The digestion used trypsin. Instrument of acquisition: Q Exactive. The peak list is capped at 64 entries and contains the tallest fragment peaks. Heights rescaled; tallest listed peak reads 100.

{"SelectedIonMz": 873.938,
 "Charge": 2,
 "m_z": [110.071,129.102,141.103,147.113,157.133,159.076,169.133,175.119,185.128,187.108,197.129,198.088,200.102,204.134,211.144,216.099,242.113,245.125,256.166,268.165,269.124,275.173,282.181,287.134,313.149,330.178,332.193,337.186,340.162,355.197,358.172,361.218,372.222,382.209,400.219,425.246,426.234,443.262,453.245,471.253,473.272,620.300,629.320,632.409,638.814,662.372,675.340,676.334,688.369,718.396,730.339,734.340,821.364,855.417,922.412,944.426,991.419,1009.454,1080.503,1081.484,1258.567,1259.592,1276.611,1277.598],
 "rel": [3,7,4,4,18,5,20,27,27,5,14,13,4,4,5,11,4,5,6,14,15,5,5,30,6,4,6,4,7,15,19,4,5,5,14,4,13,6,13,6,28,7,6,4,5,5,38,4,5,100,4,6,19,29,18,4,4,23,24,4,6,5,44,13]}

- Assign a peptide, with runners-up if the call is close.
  {"ALASGAPVASTSNGSGSGAGK": "99%"}

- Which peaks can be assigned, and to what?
  129.102: y1-H2O+
147.113: y1+
157.133: a2+
185.128: b2+
187.108: y2-NH3+
198.088: int(ASG-H2O)
204.134: y2+
216.099: int(ASG)
256.166: b3+
268.165: int(APV)
275.173: y3+
287.134: int(ASGA)
313.149: int(SGAP)
332.193: y4+
355.197: int(PVAS)
372.222: a5+
382.209: b5-H2O+
400.219: b5+
443.262: a6+
453.245: b6-H2O+
471.253: b6+
620.300: y8+
638.814: y15++
734.340: y9+
821.364: y10+
922.412: y11+
1009.454: y12+
1080.503: y13+
1259.592: y15-NH3+
1276.611: y15+

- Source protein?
  ADP-ribosylation factor-binding protein GGA1 (NCU06105, Q7S5I2), residues 330 to 350.

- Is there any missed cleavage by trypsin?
  No missed cleavages.

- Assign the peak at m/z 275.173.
  That peak, m/z 275.173, is y3+: the last 3 residues (AGK), charge 1+.

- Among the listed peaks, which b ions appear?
  b2, b3, b5 and b6.